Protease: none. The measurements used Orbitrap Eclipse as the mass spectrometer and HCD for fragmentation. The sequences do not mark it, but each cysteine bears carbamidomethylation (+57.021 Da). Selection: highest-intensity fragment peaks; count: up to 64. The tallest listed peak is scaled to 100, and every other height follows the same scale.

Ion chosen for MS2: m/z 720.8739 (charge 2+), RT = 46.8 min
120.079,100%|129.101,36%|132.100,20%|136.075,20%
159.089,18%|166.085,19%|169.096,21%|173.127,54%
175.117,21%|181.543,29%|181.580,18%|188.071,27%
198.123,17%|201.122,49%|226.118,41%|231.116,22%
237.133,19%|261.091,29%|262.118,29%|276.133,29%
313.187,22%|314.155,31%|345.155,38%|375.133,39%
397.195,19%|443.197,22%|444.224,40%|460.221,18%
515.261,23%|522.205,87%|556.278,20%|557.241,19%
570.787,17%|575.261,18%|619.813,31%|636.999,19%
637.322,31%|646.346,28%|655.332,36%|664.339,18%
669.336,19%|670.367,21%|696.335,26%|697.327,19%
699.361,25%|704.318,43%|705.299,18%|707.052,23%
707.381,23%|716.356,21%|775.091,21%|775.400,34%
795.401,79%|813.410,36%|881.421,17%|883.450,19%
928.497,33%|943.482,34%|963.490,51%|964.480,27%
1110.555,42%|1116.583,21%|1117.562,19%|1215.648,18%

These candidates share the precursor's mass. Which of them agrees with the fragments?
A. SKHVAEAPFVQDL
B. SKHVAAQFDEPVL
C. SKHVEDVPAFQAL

C

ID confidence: very high, 99%
Fragment annotation: 120.079 immonium F; 795.401 b7; 963.490 b9; 1110.555 b10; 444.224 int(PAFQ); 655.332 b12++; 619.813 b11++; 646.346 y6; 696.335 b6; 515.261 int(PAFQA); 313.187 y3-H2O; 132.100 y1; 198.123 b2-H2O